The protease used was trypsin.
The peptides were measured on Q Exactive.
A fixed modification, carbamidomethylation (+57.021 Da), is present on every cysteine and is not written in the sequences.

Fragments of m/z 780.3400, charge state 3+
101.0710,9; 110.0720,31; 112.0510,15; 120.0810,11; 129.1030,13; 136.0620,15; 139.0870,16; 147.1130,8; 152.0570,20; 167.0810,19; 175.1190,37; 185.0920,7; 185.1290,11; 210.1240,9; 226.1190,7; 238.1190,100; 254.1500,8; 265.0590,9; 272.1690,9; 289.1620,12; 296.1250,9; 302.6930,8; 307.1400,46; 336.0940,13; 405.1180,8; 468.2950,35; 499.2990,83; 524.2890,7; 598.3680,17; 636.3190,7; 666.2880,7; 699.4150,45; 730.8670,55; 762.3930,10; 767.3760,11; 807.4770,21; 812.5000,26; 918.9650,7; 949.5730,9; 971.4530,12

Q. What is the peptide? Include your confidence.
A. S(+79.97)PAS(+79.97)PTDASSNTNHLTVPIGGR
Confidence in the match: 95%

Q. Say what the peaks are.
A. y1 at 175.1190, y3 at 289.1620, y5 at 499.2990, y6 at 598.3680, y7 at 699.4150, y8 at 812.5000, y15++ at 762.3930, y18++ at 918.9650, b2 at 265.0590, b3 at 336.0940, b2-H3PO4 at 167.0810, b3-H3PO4 at 238.1190, b4-H3PO4 at 405.1180, immonium H at 110.0720

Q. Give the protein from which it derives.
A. Protein sip-5 (sip-5, Q7S6X4), residues 177 to 198.

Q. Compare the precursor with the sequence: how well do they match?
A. Calc. m/z 780.3403, error -0.4 ppm.

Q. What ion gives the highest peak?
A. The ion b3-H3PO4 gives the peak at m/z 238.1190; it corresponds to the first 3 residues (SPA), charge 1+ after loss of phosphoric acid.

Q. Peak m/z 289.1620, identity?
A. Ion y3 is the peak at m/z 289.1620: the last 3 residues (GGR), charge 1+.